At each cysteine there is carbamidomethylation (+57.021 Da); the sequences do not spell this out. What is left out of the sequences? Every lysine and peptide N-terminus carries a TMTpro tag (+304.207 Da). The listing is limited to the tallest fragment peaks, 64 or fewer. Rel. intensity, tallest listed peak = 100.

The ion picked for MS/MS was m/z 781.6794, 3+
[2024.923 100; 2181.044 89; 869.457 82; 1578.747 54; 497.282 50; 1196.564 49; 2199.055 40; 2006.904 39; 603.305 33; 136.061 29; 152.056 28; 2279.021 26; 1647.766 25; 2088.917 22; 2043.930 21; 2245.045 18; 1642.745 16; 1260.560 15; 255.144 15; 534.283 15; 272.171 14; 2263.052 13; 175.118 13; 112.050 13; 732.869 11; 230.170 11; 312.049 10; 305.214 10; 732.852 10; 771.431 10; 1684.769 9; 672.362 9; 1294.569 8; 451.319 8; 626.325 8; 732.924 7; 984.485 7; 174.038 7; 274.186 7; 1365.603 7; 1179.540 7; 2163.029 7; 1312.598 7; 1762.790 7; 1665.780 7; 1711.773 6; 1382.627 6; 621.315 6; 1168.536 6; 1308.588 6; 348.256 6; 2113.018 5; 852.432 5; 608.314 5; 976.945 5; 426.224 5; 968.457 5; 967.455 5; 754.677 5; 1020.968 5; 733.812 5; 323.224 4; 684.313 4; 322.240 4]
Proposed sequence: NDS(ph)PVADM(ox)EDSREPQPR, very high
PTMs: phosphorylation on S3 and oxidation on M8
Molecular formula: C85[13C]7H149N26[15N]2O39PS
Calculated monoisotopic mass: 2342.0171 Da
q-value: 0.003
Protein: Death-inducer obliterator 1 (Dido1, Q8C9B9)
Peak labels: 869.457 [y7], 1578.747 [y14-64], 497.282 [y4], 1196.564 [y10-64], 603.305 [b3-98], 1642.745 [y14], 1260.560 [y10], 255.144 [y2-17], 534.283 [b2], 272.171 [y2], 175.118 [y1], 305.214 [tag ion], 626.325 [y5], 984.485 [y8], 1711.773 [y15-98], 1382.627 [y12-64], 852.432 [y7-17], 608.314 [y5-18], 426.224 [y7-18(2+)], 968.457 [y8-17 iso1], 967.455 [y8-17]

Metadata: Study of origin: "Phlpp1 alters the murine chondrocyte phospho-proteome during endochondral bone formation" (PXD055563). Sampled organism(s): Mus musculus. Conditions of this sample: material: chondrocytes; extract: phosphopeptide enriched (Fe-NTA); fraction: 07. The protease here was trypsin. Tandem mass spectra were obtained on Orbitrap Fusion Lumos.